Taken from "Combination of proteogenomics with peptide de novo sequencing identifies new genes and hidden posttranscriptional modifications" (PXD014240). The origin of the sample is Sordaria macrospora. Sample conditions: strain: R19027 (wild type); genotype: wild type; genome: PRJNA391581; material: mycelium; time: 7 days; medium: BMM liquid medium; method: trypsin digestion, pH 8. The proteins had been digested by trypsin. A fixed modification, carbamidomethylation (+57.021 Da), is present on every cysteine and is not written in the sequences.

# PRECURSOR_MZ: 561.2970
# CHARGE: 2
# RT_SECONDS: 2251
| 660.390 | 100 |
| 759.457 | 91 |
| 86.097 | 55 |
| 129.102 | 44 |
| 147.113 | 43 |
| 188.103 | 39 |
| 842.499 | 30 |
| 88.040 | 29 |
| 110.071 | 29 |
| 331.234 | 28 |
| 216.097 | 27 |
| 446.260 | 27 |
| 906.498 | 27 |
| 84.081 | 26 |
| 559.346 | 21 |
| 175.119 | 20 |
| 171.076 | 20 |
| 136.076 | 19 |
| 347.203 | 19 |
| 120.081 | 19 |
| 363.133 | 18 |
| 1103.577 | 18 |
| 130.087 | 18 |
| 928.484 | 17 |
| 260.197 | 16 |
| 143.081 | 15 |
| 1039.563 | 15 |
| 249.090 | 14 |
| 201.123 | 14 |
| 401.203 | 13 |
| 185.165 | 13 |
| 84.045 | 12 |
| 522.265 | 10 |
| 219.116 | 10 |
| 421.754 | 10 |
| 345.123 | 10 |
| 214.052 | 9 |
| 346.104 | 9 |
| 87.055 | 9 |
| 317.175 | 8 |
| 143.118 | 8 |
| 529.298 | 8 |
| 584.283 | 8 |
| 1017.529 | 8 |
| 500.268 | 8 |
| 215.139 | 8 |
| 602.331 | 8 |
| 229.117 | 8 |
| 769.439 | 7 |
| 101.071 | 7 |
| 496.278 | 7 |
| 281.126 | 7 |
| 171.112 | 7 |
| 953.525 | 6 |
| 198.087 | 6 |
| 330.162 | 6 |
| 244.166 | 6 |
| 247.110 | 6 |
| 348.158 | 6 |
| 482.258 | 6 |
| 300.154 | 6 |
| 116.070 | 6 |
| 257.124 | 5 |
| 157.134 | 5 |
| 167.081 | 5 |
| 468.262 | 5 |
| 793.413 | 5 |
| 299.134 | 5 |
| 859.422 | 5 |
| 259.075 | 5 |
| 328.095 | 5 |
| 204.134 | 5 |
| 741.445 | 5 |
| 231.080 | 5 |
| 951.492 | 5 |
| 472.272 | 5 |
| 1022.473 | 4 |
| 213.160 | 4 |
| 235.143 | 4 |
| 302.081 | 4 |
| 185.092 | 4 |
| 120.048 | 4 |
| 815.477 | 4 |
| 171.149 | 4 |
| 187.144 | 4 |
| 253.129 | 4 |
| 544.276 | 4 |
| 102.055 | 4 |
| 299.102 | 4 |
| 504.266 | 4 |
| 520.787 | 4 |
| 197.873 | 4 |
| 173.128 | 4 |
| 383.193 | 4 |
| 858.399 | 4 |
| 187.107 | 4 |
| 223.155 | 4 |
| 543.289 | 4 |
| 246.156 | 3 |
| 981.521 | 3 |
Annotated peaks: 147.113 [y1 +K]; 260.197 [y2 +L]; 331.234 [y3 +A]; 446.260 [y4 +D]; 559.346 [y5 +I]; 660.390 [y6 +T]; 759.457 [y7 +V]; 906.498 [y8 +M(ox)]; 216.097 [b2 +NT]; 363.133 [b3 +M(ox)]; 129.102 [y1-H2O]; 130.087 [y1-NH3]; 741.445 [y7-H2O]; 842.499 [y8-CH4SO]; 198.087 [b2-H2O]; 299.134 [b3-CH4SO]; 345.123 [b3-H2O]; 346.104 [b3-NH3]; 87.055 [a1]; 188.103 [a2]; 529.298 [parent-CH4SO^2+]; 173.128 [int. VT-CO]; 187.144 [int. TI-CO]; 201.123 [int. VT]; 215.139 [int. TI]; 219.116 [int. M(ox)V-CO]; 229.117 [int. ID]; 231.080 [int. TM(ox)-H2O]; 247.110 [int. M(ox)V]; 249.090 [int. TM(ox)]; 300.154 [int. IDA]; 348.158 [int. TM(ox)V]; 401.203 [int. TIDA]; 84.081 [immonium K-NH3]; 86.097 [immonium L/I]; 88.040 [immonium D]
Match: NTM(ox)VTIDALK
Match confidence: almost certain, 99%
Modified residues: oxidation on M3
Chemical formula: C47H84N12O17S
Calculated monoisotopic mass: 1120.5798 Da
Mass error: -0.3 ppm
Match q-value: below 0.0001
Precursor neutral mass: 1120.579 Da